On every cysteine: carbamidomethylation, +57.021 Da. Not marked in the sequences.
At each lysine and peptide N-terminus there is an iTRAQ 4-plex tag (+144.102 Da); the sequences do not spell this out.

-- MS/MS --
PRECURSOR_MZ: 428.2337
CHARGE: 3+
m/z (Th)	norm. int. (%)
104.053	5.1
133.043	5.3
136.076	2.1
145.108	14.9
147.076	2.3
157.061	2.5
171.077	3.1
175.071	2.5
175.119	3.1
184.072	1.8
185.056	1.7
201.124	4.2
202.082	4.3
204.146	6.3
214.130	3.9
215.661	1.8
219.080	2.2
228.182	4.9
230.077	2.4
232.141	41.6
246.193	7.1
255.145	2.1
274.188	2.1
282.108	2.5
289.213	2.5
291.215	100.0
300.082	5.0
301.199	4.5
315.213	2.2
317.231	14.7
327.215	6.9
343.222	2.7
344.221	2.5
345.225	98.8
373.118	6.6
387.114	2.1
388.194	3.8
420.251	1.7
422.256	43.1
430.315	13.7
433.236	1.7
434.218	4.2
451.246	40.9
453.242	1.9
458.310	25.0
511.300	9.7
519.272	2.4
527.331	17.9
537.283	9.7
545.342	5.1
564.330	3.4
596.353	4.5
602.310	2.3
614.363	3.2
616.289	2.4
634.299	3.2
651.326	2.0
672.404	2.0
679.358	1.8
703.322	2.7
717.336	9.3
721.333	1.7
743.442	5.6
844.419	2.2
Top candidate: SLISSNDMK
ID confidence: firm
Formula: C48[13C]6H95N13[15N]2O18S
Calculated monoisotopic mass: 1281.6842 Da
Error: -3.9 ppm
Explained intensity: 73%
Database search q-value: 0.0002
Organism: Mus musculus
Order not fixed by the main ion series: none
Ion assignments:
mz,ion
291.215,y1
422.256,y2
537.283,y3
651.326,y4
232.141,b1
345.225,b2
458.310,b3
545.342,b4
274.188,y1-NH3
519.272,y3-H2O
634.299,y4-NH3
721.333,y5-NH3
327.215,b2-H2O
527.331,b4-H2O
614.363,b5-H2O
844.419,b7-NH3
204.146,a1
317.231,a2
430.315,a3
147.076,internal SS-CO
157.061,internal SS-H2O
175.071,internal SS
184.072,internal SN-H2O
201.124,internal IS
202.082,internal SN
230.077,internal ND
104.053,immonium M
145.108,whole tag

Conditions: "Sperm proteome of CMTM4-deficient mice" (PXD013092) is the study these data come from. Sample origin: Mus musculus. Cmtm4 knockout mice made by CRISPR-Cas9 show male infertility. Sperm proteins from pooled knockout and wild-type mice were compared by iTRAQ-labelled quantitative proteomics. Sample details: material: sperm; itraq mix: Cmtm4 knockout and wild type. The digestion used trypsin. MS used: Q Exactive.